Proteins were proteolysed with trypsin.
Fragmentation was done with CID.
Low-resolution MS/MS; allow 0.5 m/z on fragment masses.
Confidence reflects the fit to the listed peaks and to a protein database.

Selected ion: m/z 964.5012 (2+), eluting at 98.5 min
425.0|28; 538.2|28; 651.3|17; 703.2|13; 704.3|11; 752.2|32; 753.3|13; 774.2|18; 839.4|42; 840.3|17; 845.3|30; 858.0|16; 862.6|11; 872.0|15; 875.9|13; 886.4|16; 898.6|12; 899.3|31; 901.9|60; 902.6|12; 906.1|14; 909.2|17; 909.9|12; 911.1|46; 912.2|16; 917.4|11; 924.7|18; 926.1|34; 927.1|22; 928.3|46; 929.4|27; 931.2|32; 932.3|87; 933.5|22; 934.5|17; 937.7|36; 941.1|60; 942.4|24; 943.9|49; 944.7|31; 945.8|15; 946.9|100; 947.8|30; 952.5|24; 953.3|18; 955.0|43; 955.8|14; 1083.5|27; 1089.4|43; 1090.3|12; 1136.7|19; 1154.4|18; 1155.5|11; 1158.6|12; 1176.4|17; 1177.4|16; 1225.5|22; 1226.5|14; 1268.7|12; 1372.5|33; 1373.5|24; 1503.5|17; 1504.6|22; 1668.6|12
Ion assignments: 425.0 = y3 +YSR, 538.2 = y4 +L, 651.3 = y5 +I, 752.2 = y6 +T, 839.4 = y7 +S, 952.5 = y8 +L, 1083.5 = y9 +M, 1154.4 = y10 +A, 1225.5 = y11 +A, 1668.6 = y16, 703.2 = b7, 774.2 = b8 +A, 845.3 = b9 +A, 1089.4 = b11 +ML, 1176.4 = b12 +S, 1372.5 = b14-H2O, 753.3 = y6 13C, 840.3 = y7 13C, 953.3 = y8 13C, 1090.3 = b11 13C, 1155.5 = y10 13C, 1226.5 = y11 13C, 1373.5 = b14-H2O 13C
Likeliest peptide: [+57.0215]-AMTTGAIAAMLSTILYSR
Est. probability: 70%
Other contenders: n/a